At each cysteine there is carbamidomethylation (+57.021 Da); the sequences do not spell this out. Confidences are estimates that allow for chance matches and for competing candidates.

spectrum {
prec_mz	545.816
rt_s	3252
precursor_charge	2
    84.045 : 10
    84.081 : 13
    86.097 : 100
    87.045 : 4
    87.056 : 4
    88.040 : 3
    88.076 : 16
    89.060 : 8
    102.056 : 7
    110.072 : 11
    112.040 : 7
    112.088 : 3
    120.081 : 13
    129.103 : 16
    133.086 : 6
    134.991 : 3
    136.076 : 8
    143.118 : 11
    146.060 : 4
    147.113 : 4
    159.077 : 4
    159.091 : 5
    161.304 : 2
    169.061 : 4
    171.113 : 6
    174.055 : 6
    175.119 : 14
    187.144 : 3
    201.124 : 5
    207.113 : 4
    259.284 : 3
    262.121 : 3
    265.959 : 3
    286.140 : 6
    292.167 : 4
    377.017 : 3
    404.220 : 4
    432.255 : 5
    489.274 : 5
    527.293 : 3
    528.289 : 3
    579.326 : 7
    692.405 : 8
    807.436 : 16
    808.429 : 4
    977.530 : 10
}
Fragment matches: E-18 immonium 84.045 | K-17 immonium 84.081 | L/I immonium 86.097 | D immonium 88.040 | E immonium 102.056 | R-17 immonium 112.088 | F immonium 120.081 | a2 143.118 | b2 171.113 | y1 175.119 | int. GID 286.140 | y6^2+ 404.220 | y3 432.255 | y8^2+ 489.274 | y4 579.326 | y5 692.405 | y6 807.436 | y8 977.530
Suggested sequence: IGIDLFKER
Assignment confidence: 99%
Modified residues: none
Formula: C50H83N13O14
Matched intensity: 62%
Cleavages seen: 7 of 8
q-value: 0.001
Order not shown by the fragments: K7-E8

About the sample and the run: The proteins were cleaved with trypsin. The instrument in this experiment was Q Exactive; ions were fragmented by HCD.